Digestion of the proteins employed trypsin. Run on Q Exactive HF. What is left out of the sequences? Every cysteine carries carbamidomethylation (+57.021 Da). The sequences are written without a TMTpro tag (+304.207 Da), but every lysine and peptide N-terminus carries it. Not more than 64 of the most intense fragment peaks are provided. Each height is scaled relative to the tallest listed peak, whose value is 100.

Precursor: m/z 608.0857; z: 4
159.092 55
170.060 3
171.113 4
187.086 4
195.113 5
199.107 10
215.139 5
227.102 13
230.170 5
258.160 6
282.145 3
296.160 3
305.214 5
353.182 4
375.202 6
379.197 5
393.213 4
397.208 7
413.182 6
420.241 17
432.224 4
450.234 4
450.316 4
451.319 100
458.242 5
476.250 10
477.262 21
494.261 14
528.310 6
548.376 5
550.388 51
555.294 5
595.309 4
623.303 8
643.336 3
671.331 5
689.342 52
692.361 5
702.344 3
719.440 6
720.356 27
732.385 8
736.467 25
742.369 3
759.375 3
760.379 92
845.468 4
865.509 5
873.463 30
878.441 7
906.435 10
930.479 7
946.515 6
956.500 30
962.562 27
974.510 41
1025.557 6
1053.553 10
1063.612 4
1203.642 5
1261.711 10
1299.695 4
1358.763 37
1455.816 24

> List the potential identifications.
DGPN[+0.9840]ALTPPPTTPEWVK
P(correct): 98%

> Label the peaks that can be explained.
y1	451.319
b5	760.379
imm W	159.092
b4	689.342
y2	550.388
b7	974.510
y9	1358.763
b7-H2O	956.500
b6	873.463
y5	962.562
y3	736.467
y10	1455.816
b2	477.262
b1	420.241
internal PPPTT	494.261
internal PE	227.102
internal TP	199.107
y8	1261.711
b8-H2O	1053.553
internal PPTTPE	623.303
a5	732.385
internal PN[+0.9840]AL	397.208
internal PEW	413.182
y3-NH3	719.440
a7	946.515
tag ion	305.214
b4-H2O	671.331
y4	865.509
internal LT	215.139
internal PP	195.113
internal TPPP	393.213
y6	1063.612
a6	845.468
internal TP-CO	171.113
internal PN[+0.9840]ALTP	595.309
b5-H2O	742.369
internal TPP	296.160